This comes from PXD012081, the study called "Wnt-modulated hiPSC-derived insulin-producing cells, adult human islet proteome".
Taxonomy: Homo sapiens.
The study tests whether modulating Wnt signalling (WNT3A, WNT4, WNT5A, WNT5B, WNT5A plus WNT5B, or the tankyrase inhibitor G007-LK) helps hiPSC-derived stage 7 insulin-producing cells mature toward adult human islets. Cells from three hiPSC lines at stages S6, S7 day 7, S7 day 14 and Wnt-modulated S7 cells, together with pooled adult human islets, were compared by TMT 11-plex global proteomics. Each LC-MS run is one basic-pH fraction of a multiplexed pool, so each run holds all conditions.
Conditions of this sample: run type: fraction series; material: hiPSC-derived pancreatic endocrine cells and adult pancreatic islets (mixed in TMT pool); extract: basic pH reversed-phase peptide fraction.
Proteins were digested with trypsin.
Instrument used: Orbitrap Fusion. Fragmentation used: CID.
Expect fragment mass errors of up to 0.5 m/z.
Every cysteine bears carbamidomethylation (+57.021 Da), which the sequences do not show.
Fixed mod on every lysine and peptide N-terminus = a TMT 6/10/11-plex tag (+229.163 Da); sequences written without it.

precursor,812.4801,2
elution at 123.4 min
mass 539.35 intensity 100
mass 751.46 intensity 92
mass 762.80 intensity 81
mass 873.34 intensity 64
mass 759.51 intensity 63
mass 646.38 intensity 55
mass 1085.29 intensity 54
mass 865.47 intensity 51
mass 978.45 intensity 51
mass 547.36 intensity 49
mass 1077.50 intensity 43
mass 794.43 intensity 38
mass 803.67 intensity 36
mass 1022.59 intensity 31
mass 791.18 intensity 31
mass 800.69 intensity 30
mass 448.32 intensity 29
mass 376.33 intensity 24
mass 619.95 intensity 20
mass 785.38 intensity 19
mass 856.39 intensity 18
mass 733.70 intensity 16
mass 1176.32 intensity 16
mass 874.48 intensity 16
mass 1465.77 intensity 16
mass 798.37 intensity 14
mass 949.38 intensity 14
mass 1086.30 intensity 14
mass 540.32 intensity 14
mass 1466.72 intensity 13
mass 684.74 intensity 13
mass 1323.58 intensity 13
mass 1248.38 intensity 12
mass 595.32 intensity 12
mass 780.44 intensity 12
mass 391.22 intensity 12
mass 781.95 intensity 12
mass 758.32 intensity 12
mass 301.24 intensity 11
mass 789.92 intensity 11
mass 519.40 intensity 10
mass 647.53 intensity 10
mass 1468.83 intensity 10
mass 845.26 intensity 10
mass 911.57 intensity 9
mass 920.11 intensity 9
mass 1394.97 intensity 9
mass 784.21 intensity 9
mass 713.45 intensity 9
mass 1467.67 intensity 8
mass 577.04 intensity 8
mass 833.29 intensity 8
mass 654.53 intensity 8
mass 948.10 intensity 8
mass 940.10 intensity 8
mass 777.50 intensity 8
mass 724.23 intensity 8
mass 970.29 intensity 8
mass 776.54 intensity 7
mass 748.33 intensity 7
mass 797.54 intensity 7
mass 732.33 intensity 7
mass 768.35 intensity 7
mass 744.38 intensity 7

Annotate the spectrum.
y(1) = 376.33 | y(2) = 539.35 | y(4) = 751.46 | y(5) = 865.47 | y(6) = 978.45 | y(7) = 1077.50 | b(1) = 301.24 | b(2) = 448.32 | b(3) = 547.36 | b(4) = 646.38 | b(5) = 759.51 | a(3) = 519.40 | parent-H2O^2 = 803.67 | y(2) M+1 = 540.32 | b(4) M+1 = 647.53

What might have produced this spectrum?
AFVVLNPDYK (very strong, 99%)

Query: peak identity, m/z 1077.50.
The m/z 1077.50 peak is y(7), meaning the last 7 residues (VLNPDYK), charge 1+.

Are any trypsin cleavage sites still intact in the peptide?
No.

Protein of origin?
Acyl-coenzyme A synthetase ACSM3, mitochondrial (ACSM3, Q53FZ2), residues 522 to 531.